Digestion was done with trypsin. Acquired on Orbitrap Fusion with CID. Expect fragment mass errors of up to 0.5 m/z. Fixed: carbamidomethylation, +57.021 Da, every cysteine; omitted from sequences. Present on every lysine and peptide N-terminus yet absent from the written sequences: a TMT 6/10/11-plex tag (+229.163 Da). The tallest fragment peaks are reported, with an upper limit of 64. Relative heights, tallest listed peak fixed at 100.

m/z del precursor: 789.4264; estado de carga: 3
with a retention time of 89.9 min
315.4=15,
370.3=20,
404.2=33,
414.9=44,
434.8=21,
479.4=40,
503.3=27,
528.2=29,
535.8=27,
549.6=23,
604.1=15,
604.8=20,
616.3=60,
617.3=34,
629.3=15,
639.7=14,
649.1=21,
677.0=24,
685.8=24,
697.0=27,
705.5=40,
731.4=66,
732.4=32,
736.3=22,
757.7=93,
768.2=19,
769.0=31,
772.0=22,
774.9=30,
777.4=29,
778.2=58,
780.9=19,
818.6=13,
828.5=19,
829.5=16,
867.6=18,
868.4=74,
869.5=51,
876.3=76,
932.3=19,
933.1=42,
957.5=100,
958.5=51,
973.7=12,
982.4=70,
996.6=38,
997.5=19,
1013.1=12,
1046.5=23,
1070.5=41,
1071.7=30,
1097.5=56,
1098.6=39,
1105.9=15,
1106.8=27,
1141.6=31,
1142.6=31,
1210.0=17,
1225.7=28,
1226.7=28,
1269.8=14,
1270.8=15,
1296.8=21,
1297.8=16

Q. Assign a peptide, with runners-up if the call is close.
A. LGQTQAELAQTQHDLVQTR
Match confidence: confident, 99%

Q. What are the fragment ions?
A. y3 (404.2), y7 2+ (434.8), y4 (503.3), b3 (528.2), y9 2+ (549.6), y5 (616.3), b4 (629.3), y11 2+ (649.1), b11-H2O 2+ (677.0), b11 2+ (685.8), y12 2+ (705.5), y6 (731.4), y6 isotope (732.4), b13 2+ (818.6), b6 (828.5), y7 (868.4), b14 2+ (876.3), b7 (957.5), b7 isotope (958.5), b16 2+ (982.4), y8 (996.6), y8 isotope (997.5), b17 2+ (1046.5), b8 (1070.5), y9 (1097.5), y9 isotope (1098.6), b9 (1141.6), y10 (1225.7), b10 (1269.8)

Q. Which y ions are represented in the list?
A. y3, y4, y5, y6, y7, y8, y9, y10, y11 and y12.